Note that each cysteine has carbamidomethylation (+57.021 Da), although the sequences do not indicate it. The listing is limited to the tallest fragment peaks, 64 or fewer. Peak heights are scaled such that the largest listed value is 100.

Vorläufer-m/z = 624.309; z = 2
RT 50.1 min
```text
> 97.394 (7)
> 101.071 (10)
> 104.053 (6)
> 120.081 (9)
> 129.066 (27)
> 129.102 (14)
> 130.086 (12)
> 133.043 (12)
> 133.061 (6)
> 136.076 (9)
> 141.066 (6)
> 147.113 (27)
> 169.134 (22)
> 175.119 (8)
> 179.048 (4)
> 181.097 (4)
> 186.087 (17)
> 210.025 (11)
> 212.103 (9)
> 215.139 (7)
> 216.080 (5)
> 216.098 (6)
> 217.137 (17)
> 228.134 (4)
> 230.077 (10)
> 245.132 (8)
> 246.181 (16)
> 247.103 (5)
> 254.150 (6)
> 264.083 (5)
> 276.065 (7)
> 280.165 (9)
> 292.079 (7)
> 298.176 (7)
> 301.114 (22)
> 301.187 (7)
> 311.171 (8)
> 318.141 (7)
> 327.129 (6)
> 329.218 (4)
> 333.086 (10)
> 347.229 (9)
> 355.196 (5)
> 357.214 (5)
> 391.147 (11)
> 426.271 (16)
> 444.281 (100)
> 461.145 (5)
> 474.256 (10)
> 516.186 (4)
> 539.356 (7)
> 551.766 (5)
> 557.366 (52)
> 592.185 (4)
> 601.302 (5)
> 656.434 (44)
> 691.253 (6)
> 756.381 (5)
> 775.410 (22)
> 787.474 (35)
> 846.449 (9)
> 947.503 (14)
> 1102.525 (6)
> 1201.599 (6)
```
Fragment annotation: y1 +K (147.113) | y2 +V (246.181) | y3 +T (347.229) | y4 +P (444.281) | y5 +L (557.366) | y6 +V (656.434) | y7 +M (787.474) | y8 +C (947.503) | y8(2+) (474.256) | b2 +AG (129.066) | b3 +G (186.087) | b4 +D (301.114) | b5 +C (461.145) | b6 +M (592.185) | b7 +V (691.253) | y1-H2O (129.102) | y1-NH3 (130.086) | y3-H2O (329.218) | y4-H2O (426.271) | y5-H2O (539.356) | y10-NH3 (1102.525) | y10-NH3(2+) (551.766) | a2 (101.071) | GGD internal (230.077) | CM-CO internal (264.083) | DC internal (276.065) | PTV-H2O internal (280.165) | CM internal (292.079) | PTV internal (298.176) | GDC internal (333.086) | CMV internal (391.147) | immonium M (104.053) | immonium C(cam) (133.043)
Putative peptide: AGGDCMVLPTVK (confident, 99%)
Elemental formula: C52H90N14O17S2
Calculated monoisotopic mass: 1246.6050 Da
Cleavages seen: 10 of 11
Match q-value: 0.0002
Protein match: Thioredoxin domain-containing protein (PLOB_00000674, A0ABN8N4E5)
Location: 181-192
Neutral mass: 1246.603 Da
Order not shown by the fragments: A1-G2

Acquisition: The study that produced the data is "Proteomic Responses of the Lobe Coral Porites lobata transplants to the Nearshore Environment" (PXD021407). The sample analysed here came from Porites lobata. Recorded for this sample: material: coral fragment; extract: host S9 post-mitochondrial protein fraction, tryptic digest. Proteins were digested with trypsin. The spectra come from Q Exactive, and fragmentation was by HCD.